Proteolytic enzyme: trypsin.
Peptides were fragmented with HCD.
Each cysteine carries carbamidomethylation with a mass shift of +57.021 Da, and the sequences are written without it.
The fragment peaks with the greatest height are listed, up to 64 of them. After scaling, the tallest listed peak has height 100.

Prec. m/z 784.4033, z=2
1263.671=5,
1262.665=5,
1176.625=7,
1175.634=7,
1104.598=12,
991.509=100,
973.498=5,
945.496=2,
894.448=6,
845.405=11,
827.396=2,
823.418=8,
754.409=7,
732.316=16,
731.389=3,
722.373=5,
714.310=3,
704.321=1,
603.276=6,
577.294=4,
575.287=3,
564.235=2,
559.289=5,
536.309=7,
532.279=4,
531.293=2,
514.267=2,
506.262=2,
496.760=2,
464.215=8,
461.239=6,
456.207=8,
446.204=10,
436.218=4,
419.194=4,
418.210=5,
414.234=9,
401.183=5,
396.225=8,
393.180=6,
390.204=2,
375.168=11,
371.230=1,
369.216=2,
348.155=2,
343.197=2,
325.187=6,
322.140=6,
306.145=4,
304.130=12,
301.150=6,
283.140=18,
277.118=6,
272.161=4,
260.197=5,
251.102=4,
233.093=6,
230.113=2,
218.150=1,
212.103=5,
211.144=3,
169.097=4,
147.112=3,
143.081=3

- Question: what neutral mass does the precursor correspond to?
  Computed: 1566.792 Da. Method: (m/z − 1.00728) × 2.

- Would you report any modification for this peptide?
  No modifications to list.

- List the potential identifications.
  {"AAYSALPATGEFEIK": "99%"}

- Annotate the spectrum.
  147.11 -> y1, 260.20 -> y2, 536.31 -> y4, 722.37 -> y6, 823.42 -> y7, 894.45 -> y8, 991.51 -> y9, 1104.60 -> y10, 1175.63 -> y11, 1262.67 -> y12, 143.08 -> b2, 306.15 -> b3, 393.18 -> b4, 464.22 -> b5, 577.29 -> b6, 371.23 -> y3-H2O, 973.50 -> y9-H2O, 375.17 -> b4-H2O, 446.20 -> b5-H2O, 559.29 -> b6-H2O, 436.22 -> a5, 169.10 -> int PA, 211.14 -> int LP, 212.10 -> int ATG-H2O, 230.11 -> int ATG, 233.09 -> int YS-H2O, 251.10 -> int YS, 272.16 -> int SAL, 277.12 -> int EF, 304.13 -> int AYS-H2O, 322.14 -> int AYS, 369.22 -> int SALP, 390.20 -> int FEI, 456.21 -> int PATGE, 603.28 -> int PATGEF, 1263.67 -> y12 iso1

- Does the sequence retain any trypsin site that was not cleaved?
  None present.

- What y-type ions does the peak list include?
  y1, y2, y4, y6, y7, y8, y9, y10, y11 and y12.